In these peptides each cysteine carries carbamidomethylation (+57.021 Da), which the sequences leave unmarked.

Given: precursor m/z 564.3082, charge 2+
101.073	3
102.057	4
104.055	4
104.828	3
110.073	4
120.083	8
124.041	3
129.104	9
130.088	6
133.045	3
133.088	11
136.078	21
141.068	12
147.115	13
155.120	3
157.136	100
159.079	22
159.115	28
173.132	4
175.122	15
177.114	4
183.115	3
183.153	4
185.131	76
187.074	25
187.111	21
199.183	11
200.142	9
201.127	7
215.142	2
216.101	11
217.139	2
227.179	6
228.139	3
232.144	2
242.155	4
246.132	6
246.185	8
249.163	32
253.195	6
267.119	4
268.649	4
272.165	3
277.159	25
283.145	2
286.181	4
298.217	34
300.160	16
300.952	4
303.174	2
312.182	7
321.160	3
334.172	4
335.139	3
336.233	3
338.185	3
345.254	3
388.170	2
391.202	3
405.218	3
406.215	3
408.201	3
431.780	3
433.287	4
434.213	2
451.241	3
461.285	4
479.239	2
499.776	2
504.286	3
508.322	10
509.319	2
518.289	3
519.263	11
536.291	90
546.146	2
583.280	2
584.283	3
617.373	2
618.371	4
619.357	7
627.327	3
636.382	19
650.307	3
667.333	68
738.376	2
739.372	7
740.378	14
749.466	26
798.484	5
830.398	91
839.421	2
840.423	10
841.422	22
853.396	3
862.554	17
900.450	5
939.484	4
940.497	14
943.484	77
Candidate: AILYMPTYR
Reliability: very high, 99%
Formula: C53H82N12O13S
Precursor error: +15.4 ppm
Bonds covered: 6 of 8
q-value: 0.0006
Neutral mass: 1126.602 Da
Fragment ions: 104.055 = imm M | 136.078 = imm Y | 157.136 = a2+ | 175.122 = y1+ | 185.131 = b2+ | 199.183 = int(IL-CO) | 227.179 = int(IL) | 249.163 = int(LY-CO) | 268.649 = y4++ | 277.159 = int(LY) | 298.217 = b3+ | 321.160 = y2-NH3+ | 334.172 = y5++ | 338.185 = y2+ | 408.201 = int(LYM) | 433.287 = a4+ | 461.285 = b4+ | 519.263 = y4-NH3+ | 536.291 = y4+ | 650.307 = y5-NH3+ | 667.333 = y5+ | 830.398 = y6+ | 943.484 = y7+

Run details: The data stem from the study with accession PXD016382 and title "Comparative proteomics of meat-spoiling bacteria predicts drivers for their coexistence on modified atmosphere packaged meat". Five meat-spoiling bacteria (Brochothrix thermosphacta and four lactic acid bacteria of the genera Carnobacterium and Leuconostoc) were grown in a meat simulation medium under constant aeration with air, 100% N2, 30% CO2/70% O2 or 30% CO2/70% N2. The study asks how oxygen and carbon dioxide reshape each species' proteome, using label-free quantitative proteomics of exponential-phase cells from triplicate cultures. Experimental condition: material: bacterial cells; medium: meat simulation medium; time: exponential growth phase. The protease used was trypsin. How were the spectra acquired? On Q Exactive HF-X, using HCD.